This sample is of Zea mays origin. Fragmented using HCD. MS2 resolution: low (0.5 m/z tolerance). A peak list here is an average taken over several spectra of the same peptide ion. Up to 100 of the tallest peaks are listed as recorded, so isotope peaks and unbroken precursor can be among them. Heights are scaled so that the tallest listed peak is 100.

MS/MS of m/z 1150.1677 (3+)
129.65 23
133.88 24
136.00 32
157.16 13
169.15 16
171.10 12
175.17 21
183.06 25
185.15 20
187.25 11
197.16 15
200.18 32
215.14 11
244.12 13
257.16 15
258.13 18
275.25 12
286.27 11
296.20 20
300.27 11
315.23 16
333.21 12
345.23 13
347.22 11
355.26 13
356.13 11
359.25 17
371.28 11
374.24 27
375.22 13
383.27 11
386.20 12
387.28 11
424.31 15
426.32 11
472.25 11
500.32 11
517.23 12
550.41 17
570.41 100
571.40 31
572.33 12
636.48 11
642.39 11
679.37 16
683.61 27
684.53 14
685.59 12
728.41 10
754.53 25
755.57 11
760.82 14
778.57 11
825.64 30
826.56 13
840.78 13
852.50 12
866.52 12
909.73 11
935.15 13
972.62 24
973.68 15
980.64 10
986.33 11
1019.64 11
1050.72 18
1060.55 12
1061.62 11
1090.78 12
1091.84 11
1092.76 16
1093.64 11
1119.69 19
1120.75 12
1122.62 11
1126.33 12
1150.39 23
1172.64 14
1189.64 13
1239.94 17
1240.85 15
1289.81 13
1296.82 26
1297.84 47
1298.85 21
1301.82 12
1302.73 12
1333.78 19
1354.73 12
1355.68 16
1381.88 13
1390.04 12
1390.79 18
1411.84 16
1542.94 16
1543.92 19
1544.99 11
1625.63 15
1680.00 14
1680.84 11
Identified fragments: 1297.84: y(23)++, 136.00: imm. Y, 200.18: b(2), 1296.82: y(12), 183.06: b(2)-NH3, 175.17: y(1), 1050.72: y(19)++, 1239.94: y(11) or y(22)++, 550.41: y(4), 1092.76: y(10), 1542.94: y(14) or y(27)-H2O++, 1411.84: y(13), 679.37: y(5), 1625.63: y(28)++, 1680.00: y(15), 840.78: y(15)++, 1189.64: y(21)++, 157.16: y(1)-H2O, 1390.04: y(25)++, 778.57: y(6), 347.22: b(3), 1093.64: y(10) 13C, 1680.84: y(15) 13C, 1019.64: b(17)++
Best hit: AQFC(cam)YNADTYDSN(deam)AFHMDGFGGSLVEYIVR, probable, 95%
Monoisotopic mass: 3447.4812 Da | Share of listed intensity explained: 27% | Bond coverage: 14 of 29 | Order not shown by the fragments: A1-Q2, C4-Y5, N6-A7, D8-T9, Y10-D11, S12-F15, H16-M17, G19-F20, G21-L24, Y27-V29